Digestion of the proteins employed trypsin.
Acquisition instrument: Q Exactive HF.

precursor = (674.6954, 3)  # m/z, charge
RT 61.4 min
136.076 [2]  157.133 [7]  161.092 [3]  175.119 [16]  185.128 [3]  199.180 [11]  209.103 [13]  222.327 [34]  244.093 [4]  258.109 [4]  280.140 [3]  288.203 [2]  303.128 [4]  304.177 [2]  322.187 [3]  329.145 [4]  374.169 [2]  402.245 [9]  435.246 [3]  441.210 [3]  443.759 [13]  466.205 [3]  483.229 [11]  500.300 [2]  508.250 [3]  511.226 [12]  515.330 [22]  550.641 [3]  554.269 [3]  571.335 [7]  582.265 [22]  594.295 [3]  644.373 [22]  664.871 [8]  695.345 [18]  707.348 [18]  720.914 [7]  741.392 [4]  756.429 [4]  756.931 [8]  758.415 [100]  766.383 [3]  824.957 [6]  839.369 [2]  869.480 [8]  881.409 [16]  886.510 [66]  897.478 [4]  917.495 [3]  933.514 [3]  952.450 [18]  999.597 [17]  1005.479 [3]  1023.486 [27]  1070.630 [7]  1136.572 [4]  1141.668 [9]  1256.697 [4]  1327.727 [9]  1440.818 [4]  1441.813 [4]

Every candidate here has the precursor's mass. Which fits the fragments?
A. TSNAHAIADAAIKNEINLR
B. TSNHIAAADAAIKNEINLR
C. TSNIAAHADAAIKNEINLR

Candidate A: TSNAHAIADAAIKNEINLR. Tally of matched b and y ions: 31 for A, 24 for B and 24 for C.

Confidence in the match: 99%
Fragment matches: 157.133 is int(AI-CO), 161.092 is a2+, 175.119 is y1+, 185.128 is int(AI), 209.103 is int(AH), 244.093 is int(NE), 258.109 is int(ADA), 280.140 is int(AHA), 288.203 is y2+, 303.128 is b3+, 322.187 is int(HAI), 329.145 is int(ADAA), 374.169 is b4+, 402.245 is y3+, 435.246 is y7-NH3++, 441.210 is b9++, 443.759 is y7++, 483.229 is a5+, 500.300 is y8++, 511.226 is b5+, 515.330 is y4+, 554.269 is a6+, 571.335 is y10++, 582.265 is b6+, 644.373 is y5+, 695.345 is b7+, 720.914 is y13++, 741.392 is y6-NH3+, 756.429 is y14++, 758.415 is y6+, 766.383 is b8+, 824.957 is y15++, 869.480 is y7-NH3+, 881.409 is b9+, 886.510 is y7+, 917.495 is y17++, 952.450 is b10+, 999.597 is y8+, 1005.479 is b11-H2O+, 1023.486 is b11+, 1070.630 is y9+, 1136.572 is b12+, 1141.668 is y10+, 1256.697 is y11+, 1327.727 is y12+, 1440.818 is y13+, 1441.813 is y13+ M+1